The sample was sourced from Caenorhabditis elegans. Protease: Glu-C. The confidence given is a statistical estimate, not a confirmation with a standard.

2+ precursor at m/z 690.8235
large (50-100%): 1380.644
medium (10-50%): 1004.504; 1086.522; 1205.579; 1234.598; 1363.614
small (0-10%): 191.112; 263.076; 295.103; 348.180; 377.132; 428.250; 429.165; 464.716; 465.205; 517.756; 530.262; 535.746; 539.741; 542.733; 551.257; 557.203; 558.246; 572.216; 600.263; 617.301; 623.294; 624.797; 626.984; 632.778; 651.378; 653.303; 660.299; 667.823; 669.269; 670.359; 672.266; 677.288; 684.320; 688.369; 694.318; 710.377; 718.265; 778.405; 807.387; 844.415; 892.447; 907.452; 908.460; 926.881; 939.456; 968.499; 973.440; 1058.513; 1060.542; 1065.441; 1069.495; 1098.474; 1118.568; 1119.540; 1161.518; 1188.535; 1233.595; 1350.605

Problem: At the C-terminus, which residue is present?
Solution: The residue is glutamate (E).

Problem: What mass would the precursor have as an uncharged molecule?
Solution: 1379.632 Da, where the mass equals 2 times (m/z − 1.00728).

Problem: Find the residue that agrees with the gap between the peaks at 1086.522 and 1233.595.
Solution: A residue mass of 147.068, that of phenylalanine (F), matches the observed gap of 147.073.

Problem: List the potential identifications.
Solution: FDNPEDRVLFE
Confidence: 0.99

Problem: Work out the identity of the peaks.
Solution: y6 778.405, y7 907.452, y8 1004.504, y9 1118.568, b6 718.265, b8 973.440, b9 1086.522, b10 1233.595, b10++ 617.301, y9-NH3++ 551.257, b9-NH3 1069.495, precursor 1380.644

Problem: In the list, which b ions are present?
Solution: b6, b8, b9 and b10.

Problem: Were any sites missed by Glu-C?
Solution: Yes, 1: after E5.

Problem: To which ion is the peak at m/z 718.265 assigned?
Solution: Ion b6 is the peak at m/z 718.265: the first 6 residues (FDNPED), charge 1+.